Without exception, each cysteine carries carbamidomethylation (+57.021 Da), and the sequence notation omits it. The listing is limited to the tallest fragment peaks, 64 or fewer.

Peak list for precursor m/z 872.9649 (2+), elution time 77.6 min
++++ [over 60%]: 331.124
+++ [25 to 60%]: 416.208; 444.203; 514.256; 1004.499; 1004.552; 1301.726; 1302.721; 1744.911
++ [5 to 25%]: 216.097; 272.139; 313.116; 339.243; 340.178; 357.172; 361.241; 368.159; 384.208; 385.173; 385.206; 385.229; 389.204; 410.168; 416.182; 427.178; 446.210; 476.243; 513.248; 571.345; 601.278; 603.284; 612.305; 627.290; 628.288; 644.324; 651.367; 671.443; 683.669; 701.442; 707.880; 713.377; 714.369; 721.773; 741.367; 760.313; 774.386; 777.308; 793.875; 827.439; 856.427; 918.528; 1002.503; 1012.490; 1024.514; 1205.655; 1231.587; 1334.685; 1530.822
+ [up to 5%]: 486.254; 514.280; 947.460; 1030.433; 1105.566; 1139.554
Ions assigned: 361.241 -> y3 +TLK; 701.442 -> y6 +IIN; 1004.552 -> y9 +STD; 1301.726 -> y12 +PTV; 651.367 -> y12^2; 216.097 -> b2 +SQ; 331.124 -> b3 +D; 444.203 -> b4 +I; 741.367 -> b7 +PTV; 571.345 -> y5-17; 313.116 -> b3-18; 427.178 -> b4-17; 1139.554 -> b11-18; 416.208 -> a4; 713.377 -> a7; 1744.911 -> parent; 357.172 -> int(QDI); 385.206 -> int(PTVS); 486.254 -> int(PTVST); 601.278 -> int(PTVSTD); 1302.721 -> y12 isotope
Interpretation: SQDIPTVSTDIINTLK
Conf.: fairly confident
PTMs: none; Elemental formula: C75H129N19O28; Theoretical neutral mass: 1743.9254 Da; Bond coverage: 6 of 15; Protein: Cordon-bleu WH2 repeat protein like 1 (COBLL1, A0A3Q1NNE9); Residues: 519-534

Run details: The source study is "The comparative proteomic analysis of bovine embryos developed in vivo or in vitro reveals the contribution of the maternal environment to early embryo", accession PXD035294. The sample originates from Bos taurus. Sample details: material: pool of 4 embryos; time: 4-6 cell stage. The enzyme used for digestion was trypsin. Source instrument: timsTOF.